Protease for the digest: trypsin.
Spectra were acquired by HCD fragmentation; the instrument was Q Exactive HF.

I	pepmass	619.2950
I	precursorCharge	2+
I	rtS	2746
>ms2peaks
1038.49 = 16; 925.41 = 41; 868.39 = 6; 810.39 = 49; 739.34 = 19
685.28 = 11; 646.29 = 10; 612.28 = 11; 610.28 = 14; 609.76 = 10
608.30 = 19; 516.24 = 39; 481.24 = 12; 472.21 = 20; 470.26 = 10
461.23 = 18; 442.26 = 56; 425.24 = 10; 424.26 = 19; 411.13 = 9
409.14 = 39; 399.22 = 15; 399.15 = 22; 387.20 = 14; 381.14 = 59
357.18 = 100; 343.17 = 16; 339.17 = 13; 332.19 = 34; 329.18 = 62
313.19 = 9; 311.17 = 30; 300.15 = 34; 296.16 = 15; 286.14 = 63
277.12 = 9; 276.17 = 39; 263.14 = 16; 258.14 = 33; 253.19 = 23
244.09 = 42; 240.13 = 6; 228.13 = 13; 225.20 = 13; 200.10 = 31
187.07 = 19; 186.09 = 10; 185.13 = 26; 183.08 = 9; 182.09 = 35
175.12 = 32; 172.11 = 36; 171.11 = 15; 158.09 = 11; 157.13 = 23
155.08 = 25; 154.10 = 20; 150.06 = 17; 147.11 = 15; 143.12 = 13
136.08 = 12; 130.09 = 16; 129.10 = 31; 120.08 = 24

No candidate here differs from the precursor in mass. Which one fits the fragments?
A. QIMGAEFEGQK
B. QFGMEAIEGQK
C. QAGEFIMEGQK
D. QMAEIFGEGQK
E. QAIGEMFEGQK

Final answer: E, QAIGEMFEGQK. Match counts for b and y ions: 4 for A, 3 for B, 5 for C, 3 for D and 10 for E.

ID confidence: high
Annotated peaks: F immonium = 120.08 | y1-18 = 129.10 | y1-17 = 130.09 | y1 = 147.11 | a2 = 172.11 | b2-18 = 182.09 | b2-17 = 183.08 | b2 = 200.10 | y2-17 = 258.14 | b3-17 = 296.16 | internal-IGE = 300.15 | b3 = 313.19 | y3 = 332.19 | y4 = 461.23 | b5-18 = 481.24 | y5 = 608.30 | b6-18 = 612.28 | y6 = 739.34 | y7 = 868.39 | y8 = 925.41 | y9 = 1038.49